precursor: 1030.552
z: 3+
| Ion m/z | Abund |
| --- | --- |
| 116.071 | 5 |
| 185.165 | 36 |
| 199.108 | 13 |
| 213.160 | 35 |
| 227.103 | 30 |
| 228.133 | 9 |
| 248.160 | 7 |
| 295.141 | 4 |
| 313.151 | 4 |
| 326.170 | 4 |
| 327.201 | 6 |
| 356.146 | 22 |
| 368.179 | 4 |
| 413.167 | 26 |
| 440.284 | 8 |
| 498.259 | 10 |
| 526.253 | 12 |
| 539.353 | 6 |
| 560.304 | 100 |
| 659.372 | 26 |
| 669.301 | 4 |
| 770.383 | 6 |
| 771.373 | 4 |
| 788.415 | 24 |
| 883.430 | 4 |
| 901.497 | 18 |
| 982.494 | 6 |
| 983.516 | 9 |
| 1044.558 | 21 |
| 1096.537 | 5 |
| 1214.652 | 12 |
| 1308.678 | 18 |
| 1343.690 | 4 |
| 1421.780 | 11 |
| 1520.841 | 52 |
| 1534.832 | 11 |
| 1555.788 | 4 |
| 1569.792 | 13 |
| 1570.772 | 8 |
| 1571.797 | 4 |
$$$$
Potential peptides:
- LVLNVGYSHPVEIVPEEGIE(me)IEVPSQTK, good
Molecular formula: C140H225N33O45
Explained intensity: 88%
Cleavages seen: 15 of 27
From protein: Large ribosomal subunit protein uL6 (rplF, P46898)
Protein's organism: Bacillus subtilis
Measured neutral mass: 3088.634 Da
Marked peaks:
- 248.16: y2
- 560.30: y5
- 659.37: y6
- 788.42: y7
- 901.50: y8
- 1044.56: y9
- 1214.65: y11
- 1343.69: y12
- 1569.79: y14
- 213.16: b2
- 440.28: b4
- 539.35: b5
- 983.52: b9
- 1308.68: b12
- 1421.78: b13
- 1520.84: b14
- 116.07: y2-NH3(2+)
- 185.17: a2
- 199.11: int(PE-CO)
- 227.10: int(PE)
- 228.13: int(LN)
- 295.14: int(PSQ-H2O)
- 313.15: int(PSQ)
- 326.17: int(PVE)
- 327.20: int(VLN)
- 356.15: int(PEE)
- 413.17: int(PEEG)
- 526.25: int(PEEGI)

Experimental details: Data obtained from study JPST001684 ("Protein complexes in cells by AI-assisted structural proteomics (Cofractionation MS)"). The biological source of the sample is Bacillus subtilis subsp. subtilis str. 168. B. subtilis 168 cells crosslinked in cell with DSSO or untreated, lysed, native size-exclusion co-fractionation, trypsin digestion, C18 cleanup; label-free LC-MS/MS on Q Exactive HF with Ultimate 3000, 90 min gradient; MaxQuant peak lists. Experimental condition: strain: 168. Peptides were generated by digestion with trypsin.